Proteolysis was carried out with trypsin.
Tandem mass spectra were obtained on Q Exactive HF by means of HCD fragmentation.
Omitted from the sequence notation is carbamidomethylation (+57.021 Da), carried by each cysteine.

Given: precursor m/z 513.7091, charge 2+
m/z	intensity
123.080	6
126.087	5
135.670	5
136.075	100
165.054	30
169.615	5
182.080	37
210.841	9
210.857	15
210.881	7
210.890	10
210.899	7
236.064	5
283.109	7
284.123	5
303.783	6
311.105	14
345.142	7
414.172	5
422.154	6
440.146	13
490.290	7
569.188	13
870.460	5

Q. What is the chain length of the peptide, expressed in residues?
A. Residues: 7.

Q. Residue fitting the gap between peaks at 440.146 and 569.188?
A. A difference of 129.042 is observed; it matches glutamate (E), residue mass 129.043.

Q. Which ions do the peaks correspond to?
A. {"136.075": "Y immonium", "182.080": "y1", "283.109": "a2", "311.105": "b2", "345.142": "y2", "422.154": "int(YEE)", "440.146": "b3", "569.188": "b4"}

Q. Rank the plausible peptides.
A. M(+15.99)YEELYY
Assignment confidence: 99%

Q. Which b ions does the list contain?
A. b2, b3 and b4.

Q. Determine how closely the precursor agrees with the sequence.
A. Calculated m/z 513.7099 implies an error of -1.5 ppm.

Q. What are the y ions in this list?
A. y1 and y2.

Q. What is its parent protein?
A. Cytolysin tenebrosin-B (P30834, Actinia tenebrosa), residues 167 to 173 (other genes whose proteins hold it: 4).